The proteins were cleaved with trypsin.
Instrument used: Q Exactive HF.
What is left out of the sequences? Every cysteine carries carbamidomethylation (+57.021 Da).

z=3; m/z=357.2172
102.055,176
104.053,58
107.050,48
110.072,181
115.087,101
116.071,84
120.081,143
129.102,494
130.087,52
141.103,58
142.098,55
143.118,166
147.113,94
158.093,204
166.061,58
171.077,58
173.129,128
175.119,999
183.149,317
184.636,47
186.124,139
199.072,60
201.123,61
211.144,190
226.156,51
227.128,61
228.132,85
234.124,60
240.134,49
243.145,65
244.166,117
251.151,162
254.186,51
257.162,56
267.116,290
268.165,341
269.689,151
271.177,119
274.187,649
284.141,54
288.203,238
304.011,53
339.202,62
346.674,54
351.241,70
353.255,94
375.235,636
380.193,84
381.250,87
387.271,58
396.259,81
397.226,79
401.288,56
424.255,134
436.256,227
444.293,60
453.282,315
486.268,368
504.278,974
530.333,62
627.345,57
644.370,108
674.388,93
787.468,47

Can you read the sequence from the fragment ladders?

The precursor's neutral mass is 1068.630 Da, given m/z 357.2172 and charge 3+.

y series, read from the C-terminus, starting from water plus a proton (19.018):
y1 175.119: +156.101 = R
y2 288.203: +113.084 = L/I
y3 375.235: +87.032 = S
y4 504.278: +129.043 = E
y6 674.388: +170.110 = possibly A + V, or G + L/I (order not shown)
y7 787.468: +113.080 = L/I
Between the last y ion and the whole peptide (MH+): 282.17 = a gap of unknown composition

In the b series, reading runs from the N-terminus and begins at a proton (1.007):
b2 186.124: +185.117 = possibly G + K (order not shown)
b4 396.259: +210.135 = possibly L/I + P (order not shown)
b5 453.282: +57.023 = G

b 186.124 plus y 787.468 differs from the neutral mass plus two protons by 97.05 = P
b 453.282 plus y 504.278 differs from the neutral mass plus two protons by 113.08 = L/I

Together the steps give (185.117 Da)PLGLESLR, with each open stretch written as its mass. Each L may be isoleucine.

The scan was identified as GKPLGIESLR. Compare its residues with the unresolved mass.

- GK: calculated 185.116, observed 185.117
Total: 1068.629 Da calculated, 1068.630 Da from the precursor.

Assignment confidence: 99%
Annotation: imm E (102.055), y_1-17 (158.093), int SL-28 (173.129), y_1 (175.119), int PL-28 (183.149), b_2 (186.124), int SL (201.123), int PL (211.144), int KP (226.156), int PLG (268.165), y_2-17 (271.177), y_2 (288.203), b_7-18^2 (339.202), y_3 (375.235), int PLGI (381.250), b_4 (396.259), b_5-17 (436.256), b_5 (453.282), y_4-18 (486.268), y_4 (504.278), y_6 (674.388), y_7 (787.468)